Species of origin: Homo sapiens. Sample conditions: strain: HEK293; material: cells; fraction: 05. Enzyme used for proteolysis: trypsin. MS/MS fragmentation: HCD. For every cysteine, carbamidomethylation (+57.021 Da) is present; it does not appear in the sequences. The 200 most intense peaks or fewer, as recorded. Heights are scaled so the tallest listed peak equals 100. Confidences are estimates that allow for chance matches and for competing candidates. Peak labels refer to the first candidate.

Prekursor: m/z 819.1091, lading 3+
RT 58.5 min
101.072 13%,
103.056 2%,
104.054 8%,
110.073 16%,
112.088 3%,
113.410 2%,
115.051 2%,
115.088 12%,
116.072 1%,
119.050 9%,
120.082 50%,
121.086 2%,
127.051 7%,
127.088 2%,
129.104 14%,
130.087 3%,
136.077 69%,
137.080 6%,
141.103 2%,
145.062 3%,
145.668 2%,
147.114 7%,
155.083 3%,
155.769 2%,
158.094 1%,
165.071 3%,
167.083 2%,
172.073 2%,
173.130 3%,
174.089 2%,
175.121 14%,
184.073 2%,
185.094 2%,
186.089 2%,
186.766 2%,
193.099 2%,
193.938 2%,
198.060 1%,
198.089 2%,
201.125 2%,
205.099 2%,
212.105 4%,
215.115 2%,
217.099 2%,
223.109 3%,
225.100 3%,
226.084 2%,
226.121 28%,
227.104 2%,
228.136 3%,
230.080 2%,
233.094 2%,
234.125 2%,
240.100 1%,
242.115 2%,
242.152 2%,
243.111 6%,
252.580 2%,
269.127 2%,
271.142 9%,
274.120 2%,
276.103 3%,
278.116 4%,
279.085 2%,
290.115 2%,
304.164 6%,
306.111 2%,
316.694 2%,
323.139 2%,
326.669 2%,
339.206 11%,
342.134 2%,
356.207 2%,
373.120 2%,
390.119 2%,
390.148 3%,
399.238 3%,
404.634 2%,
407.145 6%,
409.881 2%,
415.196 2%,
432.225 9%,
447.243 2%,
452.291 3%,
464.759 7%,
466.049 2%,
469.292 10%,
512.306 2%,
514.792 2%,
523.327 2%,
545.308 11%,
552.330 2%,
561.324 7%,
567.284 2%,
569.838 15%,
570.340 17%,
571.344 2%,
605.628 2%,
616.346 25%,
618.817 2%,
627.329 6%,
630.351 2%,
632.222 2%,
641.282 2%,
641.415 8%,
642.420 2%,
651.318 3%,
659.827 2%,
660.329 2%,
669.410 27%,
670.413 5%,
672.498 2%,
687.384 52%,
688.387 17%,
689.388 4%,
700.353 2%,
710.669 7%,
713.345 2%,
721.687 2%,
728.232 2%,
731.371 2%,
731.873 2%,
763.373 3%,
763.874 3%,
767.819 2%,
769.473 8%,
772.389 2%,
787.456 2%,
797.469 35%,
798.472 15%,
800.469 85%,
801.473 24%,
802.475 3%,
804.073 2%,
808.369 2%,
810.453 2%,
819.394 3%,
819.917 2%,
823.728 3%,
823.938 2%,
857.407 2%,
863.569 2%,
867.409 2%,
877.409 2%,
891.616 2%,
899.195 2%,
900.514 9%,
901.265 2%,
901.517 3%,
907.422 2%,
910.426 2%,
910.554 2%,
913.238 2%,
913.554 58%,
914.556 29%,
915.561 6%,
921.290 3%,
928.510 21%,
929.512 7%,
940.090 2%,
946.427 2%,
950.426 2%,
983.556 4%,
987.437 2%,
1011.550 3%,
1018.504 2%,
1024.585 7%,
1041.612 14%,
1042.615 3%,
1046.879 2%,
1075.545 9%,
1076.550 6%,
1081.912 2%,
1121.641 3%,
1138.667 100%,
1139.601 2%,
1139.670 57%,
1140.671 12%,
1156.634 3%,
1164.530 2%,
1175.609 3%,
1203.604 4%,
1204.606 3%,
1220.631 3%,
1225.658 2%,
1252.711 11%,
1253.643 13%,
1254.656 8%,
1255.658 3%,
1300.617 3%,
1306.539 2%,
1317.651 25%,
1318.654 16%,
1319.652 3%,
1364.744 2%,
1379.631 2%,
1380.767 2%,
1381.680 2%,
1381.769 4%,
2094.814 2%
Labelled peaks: y1+ +R = 175.121, y2+ +E = 304.164, y3+ +Q = 432.225, y4+ +L = 545.308, y5+ +A = 616.346, y6+ +A = 687.384, y7+ +L = 800.469, y8+ +I = 913.554, y9+ +Q = 1041.612, y10+ +P = 1138.667, y10++ = 569.838, y11+ +N = 1252.711, y12+ +Q = 1380.767, b3+ +ARQ = 356.207, b4+ +L = 469.292, b5+ +T = 570.340, b6+ +V = 669.410, b7+ +Q = 797.469, b7++ = 399.238, b8+ +M = 928.510, b8++ = 464.759, b9+ +M[+15.9949] = 1075.545, b10+ +Q = 1203.604, b11+ +N = 1317.651, y1-NH3+ = 158.094, y3-NH3+ = 415.196, y9-NH3+ = 1024.585, y9-H2O++ = 512.306, y10-NH3+ = 1121.641, y10-NH3++ = 561.324, b5-H2O+ = 552.330, b9-CH4SO+ = 1011.550, b10-CH4SO+ = 1139.601, b11-NH3+ = 1300.617, b13-NH3++ = 763.373, a6+ = 641.415, a7+ = 769.473, a8+ = 900.514, a10+ = 1175.609, internal TV-CO = 173.130, internal TV = 201.125, internal NP = 212.105, internal QN-CO = 215.115, internal PQ = 226.121, internal VQ = 228.136, internal QL = 242.152, internal QN = 243.111, internal M[+15.9949]Q = 276.103, internal MM[+15.9949] = 279.085, internal PQI = 339.206, internal M[+15.9949]QN = 390.148, internal QMM[+15.9949] = 407.145, internal PQIL = 452.291, internal PQILA = 523.327, imm. Q = 101.072, imm. M = 104.054, imm. R-NH3 = 112.088, b5+ isotope = 571.344, a6+ isotope = 642.420, b6+ isotope = 670.413, y6+ isotope = 688.387, y6+ 2nd isotope = 689.388, b13-NH3++ isotope = 763.874, b7+ isotope = 798.472, y7+ isotope = 801.473, y7+ 2nd isotope = 802.475, a8+ isotope = 901.517, y8+ isotope = 914.556, y8+ 2nd isotope = 915.561, b8+ isotope = 929.512, y9+ isotope = 1042.615, b9+ isotope = 1076.550, y10+ isotope = 1139.670, y10+ 2nd isotope = 1140.671, b10+ isotope = 1204.606, b11+ isotope = 1318.654, b11+ 2nd isotope = 1319.652, y12+ isotope = 1381.769
Peptide matches:
1. ARQLTVQMM[+15.9949]QNPQILAALQER | 0.99
Modifications: oxidation on M9; Explained intensity: 67%; Bonds covered: 18 of 20; Protein match: Nucleosome assembly protein 1-like 1 (NAP1L1, P55209); Observed mass: 2454.305 Da; Residues whose order the peaks leave open: A1-Q3